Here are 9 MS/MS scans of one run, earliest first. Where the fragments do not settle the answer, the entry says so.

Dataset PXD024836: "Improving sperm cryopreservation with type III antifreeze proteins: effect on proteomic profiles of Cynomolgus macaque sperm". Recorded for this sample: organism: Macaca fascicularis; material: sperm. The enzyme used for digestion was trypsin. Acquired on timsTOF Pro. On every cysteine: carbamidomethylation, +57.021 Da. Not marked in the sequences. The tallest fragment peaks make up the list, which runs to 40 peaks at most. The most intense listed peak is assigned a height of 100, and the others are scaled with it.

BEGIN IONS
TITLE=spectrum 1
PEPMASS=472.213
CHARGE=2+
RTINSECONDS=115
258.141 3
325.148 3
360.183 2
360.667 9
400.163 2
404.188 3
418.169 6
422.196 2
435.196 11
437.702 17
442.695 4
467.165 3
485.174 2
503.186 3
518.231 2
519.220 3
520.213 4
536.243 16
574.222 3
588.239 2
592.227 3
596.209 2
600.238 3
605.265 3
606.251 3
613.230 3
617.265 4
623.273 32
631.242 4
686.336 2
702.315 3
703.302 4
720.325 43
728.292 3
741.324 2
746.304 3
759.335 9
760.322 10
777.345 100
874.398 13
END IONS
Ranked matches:
#1 PSGPM[Oxidation]PADR	0.45
#2 SPGPSPMDR	0.15
More than one sequence is compatible with the scan.
Measured neutral mass: 942.411 Da
Matched peaks under the best match:
759.335: y7
702.315: y6
605.265: y5
588.239: y5-17
741.324: y7-18

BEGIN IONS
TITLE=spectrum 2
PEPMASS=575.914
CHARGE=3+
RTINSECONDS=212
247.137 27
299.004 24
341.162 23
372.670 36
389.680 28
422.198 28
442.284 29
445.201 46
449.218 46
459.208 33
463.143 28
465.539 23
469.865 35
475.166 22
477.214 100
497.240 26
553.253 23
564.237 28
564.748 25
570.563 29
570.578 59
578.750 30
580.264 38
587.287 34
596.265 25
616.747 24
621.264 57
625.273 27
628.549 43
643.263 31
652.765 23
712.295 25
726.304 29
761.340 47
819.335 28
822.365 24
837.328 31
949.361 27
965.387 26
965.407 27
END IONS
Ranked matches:
#1 KN[Ammonia-loss]NHHFQSESEEEK	0.15
#2 KNN[Ammonia-loss]HHFQSESEEEK	0.15
Same sequence; the site is what is uncertain.
Measured neutral mass: 1724.720 Da
Matched peaks under the best match:
477.214: b4
621.264: y5
761.340: b6
449.218: a4
445.201: b7^2+
372.670: b6-17^2+
459.208: b4-18
837.328: y7
819.335: y7-18
625.273: y10^2+
965.407: y8
596.265: b5-18
616.747: y10-17^2+
553.253: b9^2+
652.765: b11-17^2+

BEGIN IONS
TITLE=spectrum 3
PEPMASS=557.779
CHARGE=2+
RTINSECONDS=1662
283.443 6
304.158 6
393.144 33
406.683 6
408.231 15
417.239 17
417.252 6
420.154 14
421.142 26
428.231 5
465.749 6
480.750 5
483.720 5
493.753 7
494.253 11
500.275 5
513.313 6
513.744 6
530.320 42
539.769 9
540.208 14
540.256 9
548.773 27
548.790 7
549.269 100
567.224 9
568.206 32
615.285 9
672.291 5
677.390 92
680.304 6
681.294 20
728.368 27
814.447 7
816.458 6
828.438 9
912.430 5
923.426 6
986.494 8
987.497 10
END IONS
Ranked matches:
#1 QGDHFLLER	0.99
Measured neutral mass: 1113.543 Da
Matched peaks:
549.269: p-17^2+
677.390: y5
530.320: y4
568.206: b5-17
548.773: p-18^2+
421.142: b4-17
681.294: b6-17
417.239: y3
420.154: b4-18
567.224: b5-18
986.494: y8
814.447: y6
493.753: y8^2+
304.158: y2
680.304: b6-18

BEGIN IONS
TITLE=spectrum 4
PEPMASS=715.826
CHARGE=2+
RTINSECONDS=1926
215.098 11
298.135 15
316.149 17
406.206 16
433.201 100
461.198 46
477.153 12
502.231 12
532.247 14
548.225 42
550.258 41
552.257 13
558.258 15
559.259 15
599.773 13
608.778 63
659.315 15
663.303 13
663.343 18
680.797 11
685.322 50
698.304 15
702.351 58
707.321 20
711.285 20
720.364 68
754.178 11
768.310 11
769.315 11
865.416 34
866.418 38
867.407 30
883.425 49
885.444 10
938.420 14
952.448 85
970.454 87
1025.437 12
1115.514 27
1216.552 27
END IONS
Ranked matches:
#1 DVTYS[Dehydrated]YGLGSCVK	0.85
Measured neutral mass: 1429.637 Da
Matched peaks:
433.201: VTYS[Dehydrated] internal
952.448: y9
720.364: y7
608.778: y11^2+
702.351: y7-18
883.425: y8
461.198: b4-18
548.225: b5
550.258: y5
866.418: y8-18 13C
865.416: y8-18
1216.552: y11
1115.514: y10
711.285: b6
707.321: p-17^2+
663.343: y6
316.149: b3
406.206: y3
298.135: b3-18
558.258: y10^2+
532.247: y5-18
938.420: b9
599.773: y11-18^2+
1025.437: b10
215.098: b2
768.310: b7

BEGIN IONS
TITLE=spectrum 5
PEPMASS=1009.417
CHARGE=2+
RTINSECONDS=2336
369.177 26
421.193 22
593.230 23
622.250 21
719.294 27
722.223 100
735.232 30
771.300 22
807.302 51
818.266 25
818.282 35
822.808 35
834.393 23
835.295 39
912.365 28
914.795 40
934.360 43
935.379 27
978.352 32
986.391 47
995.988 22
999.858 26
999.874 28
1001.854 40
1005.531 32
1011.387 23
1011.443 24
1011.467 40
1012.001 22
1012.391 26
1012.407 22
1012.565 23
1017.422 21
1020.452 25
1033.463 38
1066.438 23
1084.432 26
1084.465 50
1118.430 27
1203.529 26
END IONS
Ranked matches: no peptide assigned
Measured neutral mass: 2016.819 Da

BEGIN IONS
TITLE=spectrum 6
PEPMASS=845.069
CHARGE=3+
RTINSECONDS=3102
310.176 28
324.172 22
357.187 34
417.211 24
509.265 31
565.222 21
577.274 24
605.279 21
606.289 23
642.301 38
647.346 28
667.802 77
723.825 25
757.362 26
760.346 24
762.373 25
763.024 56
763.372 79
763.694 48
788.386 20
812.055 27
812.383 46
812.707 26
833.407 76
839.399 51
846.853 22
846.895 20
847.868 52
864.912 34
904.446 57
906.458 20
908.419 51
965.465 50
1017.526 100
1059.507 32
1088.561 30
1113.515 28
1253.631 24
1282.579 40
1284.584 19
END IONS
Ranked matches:
#1 VFT[Dehydrated]SSTISGGYAEYALAADHTVYK	0.15
#2 VFTS[Dehydrated]STISGGYAEYALAADHTVYK	0.10
#3 VFTSST[Dehydrated]ISGGYAEYALAADHTVYK	0.10
#4 VFTSS[Dehydrated]TISGGYAEYALAADHTVYK	0.05
Same sequence; the site is what is uncertain.
Measured neutral mass: 2532.185 Da
Matched peaks under the best match:
1017.526: y9
833.407: y7
904.446: y8
763.024: y22^3+
839.399: p-17^3+
908.419: y17^2+
812.383: y23^3+ 13C
1282.579: b13
864.912: y16^2+
509.265: y9^2+
1088.561: y10
310.176: y2
647.346: y5
812.055: y23^3+
762.373: y6
417.211: b4
324.172: y5^2+
605.279: b6

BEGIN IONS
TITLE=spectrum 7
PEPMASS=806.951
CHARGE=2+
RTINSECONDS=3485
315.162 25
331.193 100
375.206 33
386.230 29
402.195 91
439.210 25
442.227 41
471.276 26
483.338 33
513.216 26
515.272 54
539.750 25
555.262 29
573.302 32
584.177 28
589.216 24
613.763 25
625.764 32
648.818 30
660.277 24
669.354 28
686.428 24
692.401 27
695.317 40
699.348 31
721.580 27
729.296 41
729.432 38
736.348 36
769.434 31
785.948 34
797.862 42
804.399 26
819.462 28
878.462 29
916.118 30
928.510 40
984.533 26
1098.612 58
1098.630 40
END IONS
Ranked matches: no confident match
Measured neutral mass: 1611.887 Da

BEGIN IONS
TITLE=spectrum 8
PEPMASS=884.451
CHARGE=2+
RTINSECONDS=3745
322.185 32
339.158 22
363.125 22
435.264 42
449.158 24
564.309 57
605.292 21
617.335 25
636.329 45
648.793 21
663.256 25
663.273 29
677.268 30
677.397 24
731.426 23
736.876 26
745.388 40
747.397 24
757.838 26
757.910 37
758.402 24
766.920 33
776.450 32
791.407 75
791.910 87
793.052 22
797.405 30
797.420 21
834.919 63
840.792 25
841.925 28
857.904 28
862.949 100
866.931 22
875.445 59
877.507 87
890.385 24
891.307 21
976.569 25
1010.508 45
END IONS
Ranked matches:
#1 VSPVDFLQHQGWGGIK	0.80
Measured neutral mass: 1766.887 Da
Matched peaks:
791.910: y14^2+ 13C
791.407: y14^2+
834.919: y15^2+
875.445: p-18^2+
1010.508: y9
745.388: y7
617.335: y6
758.402: b7

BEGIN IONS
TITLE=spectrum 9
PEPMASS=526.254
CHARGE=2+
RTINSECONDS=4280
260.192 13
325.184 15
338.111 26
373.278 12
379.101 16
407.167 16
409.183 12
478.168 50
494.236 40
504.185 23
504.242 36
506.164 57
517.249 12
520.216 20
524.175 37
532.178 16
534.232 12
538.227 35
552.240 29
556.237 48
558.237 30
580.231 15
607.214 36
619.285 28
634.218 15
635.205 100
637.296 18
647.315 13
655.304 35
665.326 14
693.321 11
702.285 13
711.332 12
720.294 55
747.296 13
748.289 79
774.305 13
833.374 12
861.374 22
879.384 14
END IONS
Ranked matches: no confident match
Measured neutral mass: 1050.493 Da